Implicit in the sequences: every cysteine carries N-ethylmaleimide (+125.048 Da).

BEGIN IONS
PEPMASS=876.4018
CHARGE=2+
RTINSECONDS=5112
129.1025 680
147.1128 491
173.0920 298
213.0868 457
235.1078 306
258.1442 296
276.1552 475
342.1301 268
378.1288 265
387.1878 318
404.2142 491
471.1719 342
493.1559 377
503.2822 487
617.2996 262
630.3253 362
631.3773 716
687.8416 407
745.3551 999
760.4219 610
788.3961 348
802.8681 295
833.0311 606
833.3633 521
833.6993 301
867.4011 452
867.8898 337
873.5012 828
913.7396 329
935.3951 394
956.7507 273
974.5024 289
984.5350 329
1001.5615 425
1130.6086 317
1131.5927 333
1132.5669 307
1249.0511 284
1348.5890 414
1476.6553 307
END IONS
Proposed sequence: FDDDEEQLEKVQEK
Conf.: 0.99
Mods: none
Calculated mass: 1750.7897 Da
Precursor mass error: -0.4 ppm
Intensity explained: 66%
Bond coverage: 13 of 13
Protein match: ATP-binding cassette sub-family F member 1 (Dmel\CG1703, Q9VYW4)
Location: 12-25
Species: Drosophila melanogaster
Observed mass: 1750.789 Da
Order not fixed by the main ion series: none
Peak annotations: 147.11: y1, 276.16: y2, 404.21: y3, 503.28: y4, 631.38: y5, 760.42: y6, 873.50: y7, 1001.56: y8, 1130.61: y9, 630.33: y10²⁺, 687.84: y11²⁺, 745.36: y12²⁺, 802.87: y13²⁺, 378.13: b3, 493.16: b4, 1348.59: b11, 1476.66: b12, 129.10: y1-H2O, 258.14: y2-H2O, 387.19: y3-NH3, 984.54: y8-NH3, 235.11: a2, 867.40: parent-H2O²⁺, 867.89: parent-NH3²⁺

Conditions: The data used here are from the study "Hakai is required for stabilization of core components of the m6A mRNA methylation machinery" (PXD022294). Sample origin: Drosophila melanogaster. Digestion protease: trypsin. These are HCD spectra acquired on Q Exactive Plus.